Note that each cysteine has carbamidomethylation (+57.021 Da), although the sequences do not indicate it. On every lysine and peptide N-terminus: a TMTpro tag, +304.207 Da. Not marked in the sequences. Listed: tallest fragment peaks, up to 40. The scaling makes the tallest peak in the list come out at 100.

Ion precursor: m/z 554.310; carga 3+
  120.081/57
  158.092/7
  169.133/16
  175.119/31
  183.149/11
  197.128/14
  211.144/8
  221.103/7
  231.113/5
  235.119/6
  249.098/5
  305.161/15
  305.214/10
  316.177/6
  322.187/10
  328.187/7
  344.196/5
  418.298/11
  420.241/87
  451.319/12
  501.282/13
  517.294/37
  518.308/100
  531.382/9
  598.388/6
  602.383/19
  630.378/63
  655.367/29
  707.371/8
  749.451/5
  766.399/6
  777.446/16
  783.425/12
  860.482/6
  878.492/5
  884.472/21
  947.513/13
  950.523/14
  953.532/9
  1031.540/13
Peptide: DPLFTQHPVFR
Certainty: 99%
Calculated monoisotopic mass: 1659.9058 Da; Share of listed intensity explained: 86%; Bond coverage: 9 of 10; Measured neutral mass: 1659.908 Da; Order taken from the database: P8-V9
Explained peaks:
- 175.119: y1
- 322.187: y2
- 518.308: y4
- 655.367: y5
- 328.187: y5++
- 783.425: y6
- 884.472: y7
- 1031.540: y8
- 420.241: b1
- 517.294: b2
- 630.378: b3
- 777.446: b4
- 878.492: b5
- 158.092: y1-NH3
- 305.161: y2-NH3
- 501.282: y4-NH3
- 766.399: y6-NH3
- 860.482: b5-H2O
- 602.383: a3
- 749.451: a4
- 169.133: int. PV-CO
- 183.149: int. PL-CO
- 197.128: int. PV
- 211.144: int. PL
- 235.119: int. HP
- 344.196: int. PVF
- 120.081: F immonium
- 305.214: tag ion

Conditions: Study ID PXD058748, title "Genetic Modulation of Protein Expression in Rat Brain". Sample: Rattus norvegicus. Recorded for this sample: material: whole brain. Digestion of the proteins employed trypsin. MS instrument: Orbitrap Fusion | fragmentation: HCD.